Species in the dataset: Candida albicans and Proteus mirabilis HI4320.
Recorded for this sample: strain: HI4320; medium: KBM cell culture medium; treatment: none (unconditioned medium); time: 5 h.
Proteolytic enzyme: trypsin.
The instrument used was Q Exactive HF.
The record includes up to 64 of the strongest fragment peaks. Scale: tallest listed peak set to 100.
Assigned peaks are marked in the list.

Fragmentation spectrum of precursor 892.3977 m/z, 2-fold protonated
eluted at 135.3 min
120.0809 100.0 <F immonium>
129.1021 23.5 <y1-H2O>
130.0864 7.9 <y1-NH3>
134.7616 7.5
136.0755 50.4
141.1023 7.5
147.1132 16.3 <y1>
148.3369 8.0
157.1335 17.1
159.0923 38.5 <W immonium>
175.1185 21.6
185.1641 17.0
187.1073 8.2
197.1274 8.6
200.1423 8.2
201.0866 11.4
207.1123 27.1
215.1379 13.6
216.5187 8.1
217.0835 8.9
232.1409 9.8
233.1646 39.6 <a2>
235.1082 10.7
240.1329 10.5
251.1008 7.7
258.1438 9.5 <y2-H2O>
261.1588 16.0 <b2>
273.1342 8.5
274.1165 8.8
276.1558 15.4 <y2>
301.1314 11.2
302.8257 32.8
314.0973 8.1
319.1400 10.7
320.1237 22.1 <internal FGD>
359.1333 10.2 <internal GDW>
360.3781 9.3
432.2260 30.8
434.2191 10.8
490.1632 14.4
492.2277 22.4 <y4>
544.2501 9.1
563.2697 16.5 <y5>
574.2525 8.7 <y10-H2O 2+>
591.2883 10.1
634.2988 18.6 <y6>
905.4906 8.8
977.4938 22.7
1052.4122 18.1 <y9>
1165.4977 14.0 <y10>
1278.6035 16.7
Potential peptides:
1. IFGDWLC[+57.0215]EEAATDEK [99%]
PTMs: carbamidomethylation on C7 | Molecular formula: C78H114N18O28S | Mass error: +2.1 ppm | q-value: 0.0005 | Protein: 1-deoxy-D-xylulose-5-phosphate synthase (dxs, B4EU31) | Residues: 324-338